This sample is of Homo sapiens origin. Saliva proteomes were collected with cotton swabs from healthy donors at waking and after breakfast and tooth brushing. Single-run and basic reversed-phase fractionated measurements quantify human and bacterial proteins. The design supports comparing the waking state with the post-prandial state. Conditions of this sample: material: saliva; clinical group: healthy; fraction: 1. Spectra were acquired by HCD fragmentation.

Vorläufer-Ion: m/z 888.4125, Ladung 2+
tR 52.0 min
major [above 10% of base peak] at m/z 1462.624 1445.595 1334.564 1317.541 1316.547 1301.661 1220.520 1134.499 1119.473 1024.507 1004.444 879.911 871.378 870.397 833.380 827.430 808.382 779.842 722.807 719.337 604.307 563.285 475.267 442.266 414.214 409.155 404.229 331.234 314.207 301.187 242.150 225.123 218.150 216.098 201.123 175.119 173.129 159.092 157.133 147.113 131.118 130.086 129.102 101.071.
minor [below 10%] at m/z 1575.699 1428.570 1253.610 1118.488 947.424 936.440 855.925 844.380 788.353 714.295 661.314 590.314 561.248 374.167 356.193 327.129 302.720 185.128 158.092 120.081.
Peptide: TVLQNTDGNNN(deam)EAWAK
Match probability: 98%
Precursor error: -1.0 ppm
Explained intensity: 63%
Protein match: Lactotransferrin (LTF, P02788)
Residues: 568-583
Precursor neutral mass: 1774.810 Da
Identified fragments: b2 (201.123) | a2 (173.129) | y12 (1334.564) | int LQ (242.150) | y2 (218.150) | y1 (147.113) | y11 (1220.520) | y10 (1119.473) | y9 (1004.444) | immonium W (159.092) | y5 (604.307) | y3 (404.229) | y4 (475.267) | y1-H2O (129.102) | y12-NH3 (1317.541) | b3 (314.207) | y6 (719.337) | y13-NH3 (1445.595) | y13-H2O^2 (722.807) | y1-NH3 (130.086) | y7 (833.380) | immonium Q (101.071) | y13 (1462.624) | y12-H2O (1316.547) | y14-NH3^2 (779.842) | int NT (216.098) | b4 (442.266) | int LQN (356.193) | y14 (1575.699) | y8 (947.424) | y14^2 (788.353)